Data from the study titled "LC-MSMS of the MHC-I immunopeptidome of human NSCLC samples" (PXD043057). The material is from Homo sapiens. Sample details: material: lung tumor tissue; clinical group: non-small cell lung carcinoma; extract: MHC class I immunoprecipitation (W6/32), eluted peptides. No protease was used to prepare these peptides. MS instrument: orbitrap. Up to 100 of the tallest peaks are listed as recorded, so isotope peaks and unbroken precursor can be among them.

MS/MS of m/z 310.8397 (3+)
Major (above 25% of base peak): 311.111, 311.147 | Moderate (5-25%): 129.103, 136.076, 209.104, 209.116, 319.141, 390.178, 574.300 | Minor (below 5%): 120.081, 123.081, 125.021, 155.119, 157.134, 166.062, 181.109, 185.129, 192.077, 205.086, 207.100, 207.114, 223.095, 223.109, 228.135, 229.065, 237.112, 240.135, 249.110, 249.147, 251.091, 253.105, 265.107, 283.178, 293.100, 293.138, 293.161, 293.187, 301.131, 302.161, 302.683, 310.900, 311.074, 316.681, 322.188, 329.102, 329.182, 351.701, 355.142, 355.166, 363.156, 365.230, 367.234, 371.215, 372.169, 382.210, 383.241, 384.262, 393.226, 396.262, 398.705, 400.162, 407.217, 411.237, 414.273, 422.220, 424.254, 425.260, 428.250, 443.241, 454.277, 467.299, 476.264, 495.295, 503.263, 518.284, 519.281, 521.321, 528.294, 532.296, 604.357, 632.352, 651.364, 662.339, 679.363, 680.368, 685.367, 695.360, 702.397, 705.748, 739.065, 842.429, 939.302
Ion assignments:
mz,ion
136.076,immonium Y
319.141,y2
574.300,y5
390.178,y3
393.226,int. AIAH
503.263,y4
322.188,int. IAH
685.367,y6-NH3
329.182,int. EKA
301.131,y2-H2O
384.262,int. KAIA
351.701,y6^2
428.250,b4
407.217,y7-H2O^2
372.169,y3-H2O
702.397,y6
Leading candidate: VEKAIAHY (prob. 99%)
Formula: C43H67N11O12
Share of listed intensity explained: 12%
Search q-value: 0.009
From protein: Guanylate-binding protein 2 (GBP2, P32456)
Protein positions: 326-333
Precursor neutral mass: 929.497 Da
Residues the ladder does not order: V1-E2, H7-Y8